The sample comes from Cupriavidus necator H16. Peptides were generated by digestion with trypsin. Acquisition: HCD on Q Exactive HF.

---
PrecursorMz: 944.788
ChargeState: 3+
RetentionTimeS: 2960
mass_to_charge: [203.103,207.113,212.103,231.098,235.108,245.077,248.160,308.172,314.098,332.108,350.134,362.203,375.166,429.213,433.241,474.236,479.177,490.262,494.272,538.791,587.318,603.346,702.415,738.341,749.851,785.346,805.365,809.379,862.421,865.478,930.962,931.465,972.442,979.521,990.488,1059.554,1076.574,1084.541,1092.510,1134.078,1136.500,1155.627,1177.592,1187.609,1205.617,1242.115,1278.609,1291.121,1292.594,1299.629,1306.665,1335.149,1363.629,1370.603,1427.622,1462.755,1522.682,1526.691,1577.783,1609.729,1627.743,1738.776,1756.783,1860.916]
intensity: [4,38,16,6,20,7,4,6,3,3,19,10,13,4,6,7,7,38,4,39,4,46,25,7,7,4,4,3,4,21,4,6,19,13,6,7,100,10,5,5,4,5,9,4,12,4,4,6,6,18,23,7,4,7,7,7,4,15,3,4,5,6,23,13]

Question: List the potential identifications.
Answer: YADESVGLHPWDGVTEPNYVLGANTK
Match confidence: 0.99
Alternatives: nothing close

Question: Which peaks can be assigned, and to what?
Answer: TE-CO internal = 203.103, a2 = 207.113, PN internal = 212.103, TE internal = 231.098, b2 = 235.108, DE internal = 245.077, y2 = 248.160, GLH internal = 308.172, DES-H2O internal = 314.098, DES internal = 332.108, b3 = 350.134, y3 = 362.203, PNY internal = 375.166, y4 = 433.241, PNYV internal = 474.236, b4 = 479.177, y5 = 490.262, y10++ = 538.791, PNYVL internal = 587.318, y6 = 603.346, y7 = 702.415, b15-H2O++ = 805.365, y8 = 865.478, y17++ = 930.962, y17++ iso1 = 931.465, b9 = 972.442, y9 = 979.521, y18-H2O++ = 990.488, y10-NH3 = 1059.554, y10 = 1076.574, y20++ = 1084.541, y21++ = 1134.078, y22++ = 1177.592, y11-H2O = 1187.609, y11 = 1205.617, y23++ = 1242.115, y24-NH3++ = 1291.121, y24++ = 1299.629, y12 = 1306.665, y25++ = 1335.149, b12 = 1370.603, b13 = 1427.622, y14 = 1462.755, b14 = 1526.691, y15 = 1577.783, b15-H2O = 1609.729, b15 = 1627.743, b16-H2O = 1738.776, b16 = 1756.783, y17 = 1860.916